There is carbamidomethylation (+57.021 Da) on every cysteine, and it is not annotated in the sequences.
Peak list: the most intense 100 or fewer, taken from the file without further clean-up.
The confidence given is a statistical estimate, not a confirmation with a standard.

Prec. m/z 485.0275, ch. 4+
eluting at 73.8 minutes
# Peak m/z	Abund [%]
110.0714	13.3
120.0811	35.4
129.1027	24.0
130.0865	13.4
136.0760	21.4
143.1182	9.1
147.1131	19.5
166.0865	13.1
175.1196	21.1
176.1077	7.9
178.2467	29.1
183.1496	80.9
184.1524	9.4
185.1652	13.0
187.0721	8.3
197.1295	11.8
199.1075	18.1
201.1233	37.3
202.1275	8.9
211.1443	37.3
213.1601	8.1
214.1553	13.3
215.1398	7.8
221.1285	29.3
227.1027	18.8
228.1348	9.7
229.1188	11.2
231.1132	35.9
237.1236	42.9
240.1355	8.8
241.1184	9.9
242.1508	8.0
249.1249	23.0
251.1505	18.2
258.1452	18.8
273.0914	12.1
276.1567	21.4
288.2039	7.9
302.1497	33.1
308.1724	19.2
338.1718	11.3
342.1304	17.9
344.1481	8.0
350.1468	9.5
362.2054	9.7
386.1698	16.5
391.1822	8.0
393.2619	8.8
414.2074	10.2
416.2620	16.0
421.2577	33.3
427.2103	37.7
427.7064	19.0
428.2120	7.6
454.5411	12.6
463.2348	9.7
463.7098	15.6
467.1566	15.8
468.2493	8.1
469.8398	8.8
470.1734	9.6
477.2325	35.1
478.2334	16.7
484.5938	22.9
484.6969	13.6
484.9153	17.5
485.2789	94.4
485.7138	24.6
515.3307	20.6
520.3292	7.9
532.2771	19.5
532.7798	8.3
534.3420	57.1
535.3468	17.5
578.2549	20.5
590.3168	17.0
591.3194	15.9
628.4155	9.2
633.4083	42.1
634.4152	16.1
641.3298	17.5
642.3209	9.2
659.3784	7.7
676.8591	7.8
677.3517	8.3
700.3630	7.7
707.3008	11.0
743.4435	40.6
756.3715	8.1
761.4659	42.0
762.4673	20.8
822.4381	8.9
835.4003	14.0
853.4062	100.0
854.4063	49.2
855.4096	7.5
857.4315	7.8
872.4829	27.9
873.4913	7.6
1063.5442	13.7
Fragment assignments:
immonium H	110.07
y1-H2O	129.10
y1-NH3	130.09
y1	147.11
b2	251.15
y2-H2O	258.15
y2	276.16
b3	308.17
internal-PDH	350.15
y3	391.18
a4	393.26
b4	421.26
y7++	427.21
internal-LPDH	463.23
y9++	532.28
y9++ isotope	532.78
b5	534.34
b5 isotope	535.35
internal-PDHID	578.25
b6	633.41
b6 isotope	634.42
y5	641.33
internal-PDHIDE	707.30
b7	761.47
b7 isotope	762.47
y7-H2O	835.40
y7	853.41
y7 isotope	854.41
y7 2nd isotope	855.41
y9	1063.54
Candidates:
1. IHGILVQLPLPDHIDEK, 99%
Formula: C89H145N23O25 | Calculated mass: 1936.0782 Da | Bonds covered: 12 of 16 | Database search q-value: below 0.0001 | Precursor neutral mass: 1936.081 Da

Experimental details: Sample: Moorella thermoacetica ATCC 39073. Protease used: trypsin. Fragmentation: HCD; instrument: Orbitrap Fusion Lumos.